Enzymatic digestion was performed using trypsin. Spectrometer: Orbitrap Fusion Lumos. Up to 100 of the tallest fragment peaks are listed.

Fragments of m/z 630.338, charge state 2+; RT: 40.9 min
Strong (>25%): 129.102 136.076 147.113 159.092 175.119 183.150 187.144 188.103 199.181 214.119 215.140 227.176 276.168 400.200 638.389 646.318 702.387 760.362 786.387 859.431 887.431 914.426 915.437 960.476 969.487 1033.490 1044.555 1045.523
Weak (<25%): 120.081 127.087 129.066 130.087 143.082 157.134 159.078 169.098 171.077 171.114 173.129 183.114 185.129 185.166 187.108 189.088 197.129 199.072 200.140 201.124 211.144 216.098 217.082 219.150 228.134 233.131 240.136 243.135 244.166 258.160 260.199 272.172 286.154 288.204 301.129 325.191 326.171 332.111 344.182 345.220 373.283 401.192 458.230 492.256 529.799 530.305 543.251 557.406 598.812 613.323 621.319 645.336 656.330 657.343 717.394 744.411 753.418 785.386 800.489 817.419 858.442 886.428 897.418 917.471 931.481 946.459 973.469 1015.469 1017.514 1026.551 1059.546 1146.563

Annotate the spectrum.
ion	m/z
y1	147.113
y2	244.166
y4	492.256
y6	702.387
y7	817.419
y8	946.459
y9	1033.490
y10	1146.563
b2	227.176
y1-H2O	129.102
y1-NH3	130.087
y6-CH4SO	638.389
y7-CH4SO	753.418
y7-H2O++	400.200
y9-CH4SO	969.487
y9-H2O	1015.469
a2	199.181
internal-DPL	326.171
internal-SED	332.111

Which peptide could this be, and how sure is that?
ILSEDPLM(+15.99)TPK
Match confidence: 90%

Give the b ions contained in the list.
b2.

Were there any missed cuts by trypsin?
None were missed.